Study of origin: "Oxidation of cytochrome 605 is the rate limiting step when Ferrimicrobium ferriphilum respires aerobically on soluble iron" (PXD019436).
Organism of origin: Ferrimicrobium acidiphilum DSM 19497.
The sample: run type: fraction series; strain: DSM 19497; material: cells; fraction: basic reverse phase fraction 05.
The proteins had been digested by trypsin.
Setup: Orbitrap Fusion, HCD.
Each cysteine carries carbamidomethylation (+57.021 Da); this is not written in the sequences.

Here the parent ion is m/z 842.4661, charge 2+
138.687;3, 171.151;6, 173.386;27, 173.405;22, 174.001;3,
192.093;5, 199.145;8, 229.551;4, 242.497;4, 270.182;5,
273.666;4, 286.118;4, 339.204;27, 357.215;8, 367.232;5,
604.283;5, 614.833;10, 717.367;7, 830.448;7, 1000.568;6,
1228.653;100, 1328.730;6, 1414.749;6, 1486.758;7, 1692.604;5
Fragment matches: 604.283 [y5]; 717.367 [y6]; 830.448 [y7]; 1000.568 [y9]; 1228.653 [y11]; 614.833 [y11++]; 1414.749 [y13]; 199.145 [b2]; 270.182 [b3]; 357.215 [b4]; 339.204 [b4-H2O]; 171.151 [a2]
Sequence: VVASVPMGLLIGGEWR
Estimated confidence: firm
Mods: none
Formula: C77H126N20O20S
Explained intensity: 66%
Cleavages seen: 8 of 15
Species: Ferrimicrobium acidiphilum
Neutral mass: 1682.918 Da
Order taken from the database: P6-M7, G8-L9, G12-R16